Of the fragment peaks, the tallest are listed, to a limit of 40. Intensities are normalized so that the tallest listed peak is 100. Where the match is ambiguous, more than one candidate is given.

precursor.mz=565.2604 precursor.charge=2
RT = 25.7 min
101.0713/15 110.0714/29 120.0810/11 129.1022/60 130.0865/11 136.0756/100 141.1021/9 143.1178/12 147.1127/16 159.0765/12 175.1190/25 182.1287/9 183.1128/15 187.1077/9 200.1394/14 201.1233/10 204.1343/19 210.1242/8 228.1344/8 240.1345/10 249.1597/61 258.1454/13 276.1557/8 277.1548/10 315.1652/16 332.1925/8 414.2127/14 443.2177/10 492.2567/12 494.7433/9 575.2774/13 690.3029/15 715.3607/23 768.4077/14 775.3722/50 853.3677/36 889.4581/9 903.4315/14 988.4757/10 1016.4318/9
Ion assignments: y1 +K at 147.1127, y4 +NE[Carbamidomethyl]Q at 575.2774, y5 +D at 690.3029, y6 +Y at 853.3677, y7 +Y at 1016.4318, b2 +LY at 277.1548, y1-H2O at 129.1022, y1-NH3 at 130.0865, y2-NH3 at 258.1454, a2 at 249.1597, imm(Q) at 101.0713, imm(Y) at 136.0756
Top candidate: LYYDNE[Carbamidomethyl]QK 0.40
Measured neutral mass: 1128.506 Da

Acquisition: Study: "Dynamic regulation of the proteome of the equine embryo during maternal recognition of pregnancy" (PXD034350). Sample source (organism): Equus caballus. Digestion enzyme: trypsin. MS instrument: Q Exactive HF | fragmentation: HCD.